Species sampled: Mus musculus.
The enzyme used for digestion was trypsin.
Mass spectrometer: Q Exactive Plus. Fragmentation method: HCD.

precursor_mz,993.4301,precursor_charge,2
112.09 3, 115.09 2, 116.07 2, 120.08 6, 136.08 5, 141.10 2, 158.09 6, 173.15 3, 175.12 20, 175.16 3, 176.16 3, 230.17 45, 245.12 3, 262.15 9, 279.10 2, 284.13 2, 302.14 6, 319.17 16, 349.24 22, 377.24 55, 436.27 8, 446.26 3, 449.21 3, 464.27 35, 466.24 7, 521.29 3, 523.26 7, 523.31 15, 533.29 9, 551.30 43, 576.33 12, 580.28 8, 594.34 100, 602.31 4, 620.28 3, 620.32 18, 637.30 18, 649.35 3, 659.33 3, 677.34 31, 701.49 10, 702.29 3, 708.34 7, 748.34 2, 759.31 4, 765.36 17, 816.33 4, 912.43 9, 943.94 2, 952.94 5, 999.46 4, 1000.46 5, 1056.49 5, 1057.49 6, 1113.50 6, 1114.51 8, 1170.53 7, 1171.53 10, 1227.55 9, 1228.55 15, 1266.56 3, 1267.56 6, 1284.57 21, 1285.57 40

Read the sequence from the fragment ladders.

Given a precursor m/z of 993.4301 and a charge of 2+, the neutral mass equals 1984.846 Da.

With water plus a proton (19.018) as the starting point, the y ladder from the C-terminus reads:
y1 175.12: +156.10 = R
y2 262.15: +87.03 = S
y3 319.17: +57.02 = G
y4 466.24: +147.07 = F
y5 523.26: +57.02 = G
y6 580.28: +57.02 = G
y7 637.30: +57.02 = G
y8 708.34: +71.04 = A
y9 765.36: +57.02 = G
y10 912.43: +147.07 = F
y11 999.46: +87.03 = S
y12 1056.49: +57.03 = G
y13 1113.50: +57.01 = G
y14 1170.53: +57.03 = G
y15 1227.55: +57.02 = G
y16 1284.57: +57.02 = G
From the final y ion to the whole peptide (MH+): 701.28 = a stretch that the mass alone does not identify

The b-ion series, read from the N-terminus, with a start of 1.007 (one proton):
b1 377.24: +376.23 = F with the terminal +229.16
b2 464.27: +87.03 = S
b3 551.30: +87.03 = S
b4 702.29: +150.99 = C(+47.98)
b5 759.31: +57.02 = G
b6 816.33: +57.02 = G

The peptide (+229.16)-FSSC(+47.98)GGGGGSFGAGGGFGSR is the match, with a theoretical mass of 1984.854 Da.

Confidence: 0.90
What each peak is: 377.24 = b1; 230.17 = whole tag; 551.30 = b3; 464.27 = b2; 349.24 = a1; 1284.57 = y16; 175.12 = y1; 637.30 = y7; 765.36 = y9; 319.17 = y3; 523.31 = a3; 533.29 = b3-H2O; 1227.55 = y15; 262.15 = y2; 912.43 = y10; 436.27 = a2; 580.28 = y6; 1114.51 = y13 iso1; 708.34 = y8; 466.24 = y4; 523.26 = y5; 1170.53 = y14; 120.08 = immonium F; 158.09 = y1-NH3; 302.14 = y3-NH3; 1113.50 = y13; 1057.49 = y12 iso1; 1056.49 = y12; 759.31 = b5; 999.46 = y11; 816.33 = b6; 112.09 = immonium R-NH3; 449.21 = y4-NH3; 446.26 = b2-H2O; 245.12 = y2-NH3; 620.28 = y7-NH3; 1266.56 = y16-H2O; 702.29 = b4; 748.34 = y9-NH3